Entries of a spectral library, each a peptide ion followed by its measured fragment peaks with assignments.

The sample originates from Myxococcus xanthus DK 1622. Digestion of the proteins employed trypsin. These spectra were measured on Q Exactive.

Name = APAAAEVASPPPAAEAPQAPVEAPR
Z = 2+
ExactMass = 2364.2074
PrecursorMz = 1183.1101
Ion m/z|Relative intensity|label
169.097|0.048|b2
240.134|0.099|b3
272.124|0.016|internal-AAE
272.171|0.045|y2
283.177|0.033|a4
309.156|0.013|
311.171|0.134|b4
343.161|0.040|internal-AAAE
343.207|0.055|y3
354.214|0.026|a5
371.191|0.041|internal-AAEV
380.193|0.045|
382.208|0.076|b5
394.210|0.016|internal-PQAP
422.203|0.042|
434.239|0.013|internal-PPPAA
440.213|0.144|internal-PAAAE
442.229|0.033|
451.229|0.051|
466.231|0.026|internal-PPAAE
481.274|0.013|
483.255|0.013|a6
493.240|0.026|b6-H2O
511.248|0.190|b6
537.268|0.014|internal-PPAAEA
539.284|0.090|internal-PAAAEV
540.279|0.011|
563.284|0.029|internal-PPPAAE
565.298|0.037|
580.271|0.057|
582.313|0.053|
592.304|0.012|b7-H2O
598.288|0.012|
610.320|0.250|b7
634.320|0.038|
652.329|0.028|
653.357|0.017|a8
668.372|0.086|y6
679.338|0.098|
681.355|0.127|b8
697.351|0.041|
722.374|0.011|y7-NH3
724.381|0.011|
739.406|0.014|y7
740.394|0.031|a9
750.376|0.137|b9-H2O
750.891|0.075|y15++
768.387|0.102|b9
799.419|0.262|y16++
865.441|0.014|b10
964.520|0.136|y9
1035.561|0.087|y10
1164.595|0.047|y11
1235.631|0.027|y12
1403.729|0.090|y14
1404.702|0.048|
1500.780|0.205|y15
1580.824|0.014|y16-NH3
1597.835|1.000|y16
1684.868|0.222|y17
1755.902|0.182|y18
1854.968|0.060|y19
1983.995|0.012|y20
1985.033|0.013|
ID confidence: 99%

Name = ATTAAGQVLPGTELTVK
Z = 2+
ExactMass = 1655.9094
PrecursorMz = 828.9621
Ion m/z|Relative intensity|label
120.081|0.171|
129.103|0.098|y1-H2O
136.076|0.325|
147.113|0.064|y1
155.082|0.089|b2-H2O
169.097|0.054|
173.092|0.133|b2
175.120|0.115|
185.092|0.062|
186.088|0.062|internal-GQ
200.104|0.102|internal-AAG
209.104|0.071|
221.106|0.099|
226.119|0.068|internal-TAA-H2O
238.119|0.142|
244.130|0.063|internal-TAA
249.099|0.172|
256.130|0.366|b3-H2O
257.127|0.074|
267.109|0.267|
274.140|0.081|b3
283.141|0.062|
285.157|0.077|internal-GQV
309.156|0.061|
320.135|0.107|
327.166|0.284|b4-H2O
328.165|0.058|
338.146|0.304|
345.178|0.169|b4
360.167|0.061|
380.193|0.082|
385.171|0.055|internal-PGTE
398.202|0.119|b5-H2O
411.199|0.060|
416.213|0.084|b5
460.313|0.071|y4
498.260|0.096|internal-PGTEL
565.276|0.056|
581.294|0.078|
583.285|0.063|b7-H2O
599.306|0.059|internal-PGTELT
601.296|0.060|b7
680.360|0.060|
682.355|0.052|b8-H2O
700.364|0.066|b8
718.302|0.062|
747.425|0.066|y7
826.469|0.060|y8-H2O
844.477|1.000|y8
934.991|0.089|
957.561|0.420|y9
977.497|0.072|
985.028|0.071|
1042.540|0.090|
1056.638|0.233|y10
1098.471|0.064|
1142.598|0.158|
1177.622|0.053|
1184.686|0.062|y11
1241.709|0.349|y12
1298.539|0.052|
1312.752|0.114|y13
1320.565|0.185|
1389.702|0.255|
ID confidence: 99%

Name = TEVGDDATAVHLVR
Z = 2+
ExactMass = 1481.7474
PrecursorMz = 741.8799
Ion m/z|Relative intensity|label
110.072|0.128|Imm-H
120.081|0.065|
127.087|0.094|
129.066|0.078|
129.103|0.131|
136.076|0.025|
140.070|0.027|
141.066|0.031|
141.102|0.023|
147.076|0.029|
147.113|0.032|
155.081|0.025|
159.077|0.026|internal-DA-CO
168.066|0.031|
169.097|0.065|
169.134|0.026|
175.090|0.097|
175.119|0.251|y1
185.092|0.097|
187.072|0.028|internal-DA
203.085|0.053|
203.103|0.450|a2
203.121|0.026|
212.104|0.028|
213.088|0.062|b2-H2O
231.098|1.000|b2
240.135|0.030|
262.087|0.023|
272.125|0.026|internal-VGD
274.187|0.086|y2
302.134|0.028|
330.165|0.080|b3
359.120|0.028|internal-GDDA
387.150|0.091|internal-VGDD
387.272|0.103|y3
405.145|0.052|
433.764|0.028|y8++
512.760|0.028|
519.268|0.023|
524.331|0.240|y4
577.301|0.080|y11++
623.404|0.103|y5
626.834|0.168|y12++
630.275|0.024|
694.436|0.178|y6
706.371|0.024|
733.374|0.023|prec-NH3++
739.448|0.102|
785.375|0.059|
795.484|0.247|y7
866.365|0.102|
866.542|0.174|
867.522|0.088|
900.441|0.112|
961.481|0.053|
979.488|0.116|
981.543|0.175|y9
1038.520|0.023|
1096.573|0.102|y10
1150.599|0.023|
1153.599|0.431|y11
1252.665|0.232|y12
1254.638|0.058|
1280.613|0.056|
ID confidence: 99%